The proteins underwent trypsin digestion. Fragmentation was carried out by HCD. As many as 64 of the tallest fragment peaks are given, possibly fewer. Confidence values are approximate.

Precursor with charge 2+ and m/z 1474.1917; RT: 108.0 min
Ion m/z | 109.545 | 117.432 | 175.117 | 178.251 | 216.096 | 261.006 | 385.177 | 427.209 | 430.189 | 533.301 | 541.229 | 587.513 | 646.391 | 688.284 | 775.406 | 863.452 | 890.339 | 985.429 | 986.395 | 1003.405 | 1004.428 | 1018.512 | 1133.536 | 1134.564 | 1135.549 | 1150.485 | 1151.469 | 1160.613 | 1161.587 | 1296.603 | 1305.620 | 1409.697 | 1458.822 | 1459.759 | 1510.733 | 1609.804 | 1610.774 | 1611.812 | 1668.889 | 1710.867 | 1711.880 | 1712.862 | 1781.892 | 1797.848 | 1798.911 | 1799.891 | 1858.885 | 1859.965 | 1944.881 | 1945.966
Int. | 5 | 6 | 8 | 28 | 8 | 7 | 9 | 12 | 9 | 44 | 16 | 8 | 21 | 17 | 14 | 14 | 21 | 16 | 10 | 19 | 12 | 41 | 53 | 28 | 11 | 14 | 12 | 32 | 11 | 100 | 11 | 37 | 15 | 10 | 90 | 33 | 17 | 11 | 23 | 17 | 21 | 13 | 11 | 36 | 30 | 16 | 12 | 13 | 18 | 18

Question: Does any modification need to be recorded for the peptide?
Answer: None to report.

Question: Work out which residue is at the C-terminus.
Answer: R (arginine).

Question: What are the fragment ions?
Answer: y1+ = 175.12 | y5+ = 533.30 | y6+ = 646.39 | y9+ = 1018.51 | y10+ = 1133.54 | y11+ = 1296.60 | y12+ = 1409.70 | y13+ = 1510.73 | y14+ = 1609.80 | y15+ = 1710.87 | b4+ = 430.19 | b6+ = 688.28 | b8+ = 890.34 | b9+ = 1003.41 | b10+ = 1150.49 | b5-H2O+ = 541.23 | b9-H2O+ = 985.43 | b9-NH3+ = 986.40 | internal NT = 216.10 | y15+ iso1 = 1711.88

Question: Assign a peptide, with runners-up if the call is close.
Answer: DVNTEESDLFSTVTLYDNEEIGSLTR, probability 0.99